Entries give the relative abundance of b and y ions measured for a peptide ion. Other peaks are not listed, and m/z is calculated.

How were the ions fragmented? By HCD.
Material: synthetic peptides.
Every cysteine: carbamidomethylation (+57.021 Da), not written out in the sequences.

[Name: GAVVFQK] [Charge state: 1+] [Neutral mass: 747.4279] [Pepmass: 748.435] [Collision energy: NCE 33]
• 129.066 — 3 b2;
• 147.113 — 11 y1;
• 228.134 — 100 b3;
• 275.171 — 25 y2;
• 327.203 — 52 b4;
• 422.240 — 72 y3;
• 474.271 — 17 b5;
• 521.308 — 27 y4;
• 602.330 — 4 b6;
• 620.377 — 8 y5

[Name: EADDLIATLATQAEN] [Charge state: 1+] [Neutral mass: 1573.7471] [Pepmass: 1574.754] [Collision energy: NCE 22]
• 461.199 — 4 y4;
• 544.225 — 3 b5;
• 562.247 — 7 y5;
• 633.284 — 12 y6;
• 657.309 — 13 b6;
• 728.346 — 22 b7;
• 746.368 — 32 y7;
• 829.394 — 33 b8;
• 847.416 — 42 y8;
• 918.453 — 46 y9;
• 942.478 — 65 b9;
• 1013.515 — 100 b10;
• 1031.537 — 11 y10;
• 1114.563 — 50 b11;
• 1144.621 — 4 y11;
• 1242.621 — 51 b12;
• 1313.658 — 96 b13;
• 1442.701 — 47 b14

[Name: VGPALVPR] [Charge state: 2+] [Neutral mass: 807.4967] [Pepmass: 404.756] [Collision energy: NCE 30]
• 157.097 — 8 b2;
• 175.119 — 8 y1;
• 254.150 — 4 b3;
• 272.172 — 23 y2;
• 325.187 — 3 b4;
• 326.711 — 95 y6 2+;
• 355.221 — 8 y7 2+;
• 371.240 — 45 y3;
• 438.271 — 3 b5;
• 484.324 — 94 y4;
• 555.361 — 100 y5;
• 652.414 — 24 y6;
• 709.436 — 36 y7

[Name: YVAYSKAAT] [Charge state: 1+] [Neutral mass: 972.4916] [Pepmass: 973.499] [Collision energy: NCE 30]
• 263.139 — 54 b2;
• 334.176 — 100 b3;
• 390.235 — 42 y4;
• 477.267 — 35 y5;
• 497.239 — 14 b4;
• 584.271 — 17 b5;
• 640.330 — 14 y6;
• 711.367 — 13 y7;
• 712.366 — 18 b6;
• 783.404 — 84 b7;
• 854.441 — 60 b8

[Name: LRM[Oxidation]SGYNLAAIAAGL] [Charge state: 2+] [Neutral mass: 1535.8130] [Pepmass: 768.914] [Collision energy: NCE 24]
• 132.102 — 4 y1;
• 189.123 — 16 y2;
• 260.160 — 13 y3;
• 331.198 — 25 y4;
• 444.282 — 11 y5;
• 476.239 — 6 b8 2+;
• 511.758 — 28 b9 2+;
• 515.319 — 4 y6;
• 547.277 — 100 b10 2+;
• 561.281 — 1 b5;
• 586.356 — 2 y7;
• 603.819 — 75 b11 2+;
• 639.337 — 78 b12 2+;
• 674.856 — 24 b13 2+;
• 703.366 — 13 b14 2+;
• 724.345 — 2 b6;
• 838.388 — 3 b7;
• 951.472 — 6 b8;
• 1022.509 — 12 b9;
• 1093.546 — 37 b10;
• 1206.630 — 25 b11;
• 1277.667 — 10 b12;
• 1348.704 — 1 b13

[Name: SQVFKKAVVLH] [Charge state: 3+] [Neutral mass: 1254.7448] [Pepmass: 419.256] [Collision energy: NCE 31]
• 156.077 — 100 y1;
• 216.098 — 59 b2;
• 269.161 — 26 y2;
• 269.671 — 1 y5 2+;
• 315.166 — 9 b3;
• 333.719 — 7 y6 2+;
• 368.229 — 17 y3;
• 395.235 — 1 b7 2+;
• 397.766 — 19 y7 2+;
• 462.235 — 1 b4;
• 467.298 — 16 y4;
• 471.300 — 32 y8 2+;
• 520.834 — 47 y9 2+;
• 538.335 — 24 y5;
• 584.864 — 2 y10 2+;
• 666.430 — 23 y6;
• 718.425 — 1 b6;
• 789.462 — 1 b7;
• 794.525 — 8 y7;
• 941.593 — 3 y8

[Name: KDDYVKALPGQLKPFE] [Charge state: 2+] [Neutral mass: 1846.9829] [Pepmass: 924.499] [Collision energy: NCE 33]
• 148.060 — 5 y1;
• 244.129 — 14 b2;
• 295.129 — 37 y2;
• 359.156 — 15 b3;
• 392.182 — 100 y3;
• 467.256 — 4 b8 2+;
• 520.277 — 24 y4;
• 522.219 — 11 b4;
• 608.322 — 12 b11 2+;
• 614.358 — 2 y11 2+;
• 621.288 — 32 b5;
• 633.361 — 5 y5;
• 664.864 — 4 b12 2+;
• 728.912 — 8 b13 2+;
• 749.383 — 15 b6;
• 761.419 — 2 y6;
• 777.438 — 8 b14 2+;
• 802.938 — 2 y14 2+;
• 818.441 — 2 y7;
• 820.420 — 22 b7;
• 850.972 — 2 b15 2+;
• 860.451 — 2 y15 2+;
• 915.493 — 52 y8;
• 933.504 — 65 b8;
• 1028.578 — 10 y9;
• 1030.557 — 2 b9;
• 1087.578 — 3 b10;
• 1099.615 — 11 y10;
• 1215.637 — 13 b11;
• 1227.710 — 18 y11;
• 1326.778 — 4 y12;
• 1328.721 — 16 b12;
• 1456.816 — 21 b13

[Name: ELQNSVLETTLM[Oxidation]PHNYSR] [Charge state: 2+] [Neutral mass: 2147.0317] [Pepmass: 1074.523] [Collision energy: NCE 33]
• 175.119 — 6 y1;
• 243.134 — 2 b2;
• 262.151 — 7 y2;
• 371.193 — 8 b3;
• 425.214 — 10 y3;
• 485.235 — 3 b4;
• 539.257 — 15 y4;
• 572.267 — 10 b5;
• 671.336 — 7 b6;
• 676.316 — 2 y5;
• 773.369 — 100 y6;
• 784.420 — 3 b7;
• 889.431 — 2 y15 2+;
• 913.463 — 3 b8;
• 920.404 — 17 y7;
• 1033.488 — 14 y8;
• 1134.536 — 14 y9;
• 1235.584 — 19 y10;
• 1364.626 — 21 y11;
• 1477.710 — 19 y12

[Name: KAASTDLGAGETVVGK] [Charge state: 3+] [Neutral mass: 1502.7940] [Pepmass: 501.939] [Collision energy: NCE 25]
• 147.113 — 2 y1;
• 204.134 — 21 y2;
• 271.176 — 2 b3;
• 287.645 — 2 b6 2+;
• 303.203 — 15 y3;
• 344.187 — 8 b7 2+;
• 345.195 — 5 y7 2+;
• 358.208 — 1 b4;
• 372.698 — 16 b8 2+;
• 380.714 — 11 y8 2+;
• 402.271 — 8 y4;
• 408.217 — 10 b9 2+;
• 409.224 — 6 y9 2+;
• 436.727 — 4 b10 2+;
• 459.256 — 2 b5;
• 465.766 — 5 y10 2+;
• 503.319 — 31 y5;
• 551.772 — 4 b12 2+;
• 574.283 — 81 b6;
• 632.361 — 16 y6;
• 687.367 — 21 b7;
• 688.357 — 8 y15 2+;
• 689.383 — 100 y7;
• 744.389 — 60 b8;
• 760.420 — 21 y8;
• 815.426 — 12 b9;
• 817.441 — 41 y9;
• 872.447 — 5 b10;
• 930.525 — 1 y10;
• 1001.490 — 1 b11;
• 1102.537 — 1 b12;
• 1201.606 — 1 b13

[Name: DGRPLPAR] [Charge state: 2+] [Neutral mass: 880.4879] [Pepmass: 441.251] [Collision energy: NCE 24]
• 173.056 — 2 b2;
• 175.119 — 14 y1;
• 277.176 — 3 y5 2+;
• 318.677 — 1 b6 2+;
• 329.157 — 13 b3;
• 343.209 — 3 y3;
• 355.227 — 1 y6 2+;
• 383.738 — 100 y7 2+;
• 539.294 — 6 b5;
• 553.346 — 28 y5;
• 707.383 — 11 b7